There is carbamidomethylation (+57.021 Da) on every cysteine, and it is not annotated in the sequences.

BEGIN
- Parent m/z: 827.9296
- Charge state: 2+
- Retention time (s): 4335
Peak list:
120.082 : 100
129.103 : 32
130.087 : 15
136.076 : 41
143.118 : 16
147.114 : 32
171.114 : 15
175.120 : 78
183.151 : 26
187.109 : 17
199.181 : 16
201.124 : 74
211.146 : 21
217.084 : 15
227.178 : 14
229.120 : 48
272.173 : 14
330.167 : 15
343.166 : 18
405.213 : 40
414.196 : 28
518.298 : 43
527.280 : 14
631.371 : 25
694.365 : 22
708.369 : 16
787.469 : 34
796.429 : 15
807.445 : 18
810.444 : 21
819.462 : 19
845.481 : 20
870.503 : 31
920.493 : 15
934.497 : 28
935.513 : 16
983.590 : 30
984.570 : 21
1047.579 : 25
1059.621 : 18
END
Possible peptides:
- DLTDYLM(+15.99)K(+27.99)ILTER: 90%
Mods: oxidation on M7 and formylation on K8
Calculated monoisotopic mass: 1653.8284 Da
Precursor mass error: +9.8 ppm
Share of listed intensity explained: 50%
Backbone bonds with an ion: 9 of 12
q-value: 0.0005
Neutral mass: 1653.845 Da
Order taken from the database: D1-L2, D4-Y5, T11-E12
Fragment annotation: 136.076 Y immonium, 175.120 y1, 199.181 int(IL-CO), 201.124 a2, 217.084 int(TD), 227.178 int(IL), 229.120 b2, 330.167 b3, 405.213 y3, 518.298 y4, 631.371 y5, 787.469 y6, 870.503 y7-CH4SO, 934.497 y7, 983.590 y8-CH4SO, 1047.579 y8

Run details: The analysed material came from Homo sapiens. Sample conditions: material: kidney biopsy, formalin-fixed paraffin-embedded; clinical group: focal segmental glomerulosclerosis (children). Proteins were cut into peptides with trypsin. Instrument: Q Exactive HF; fragmentation: HCD.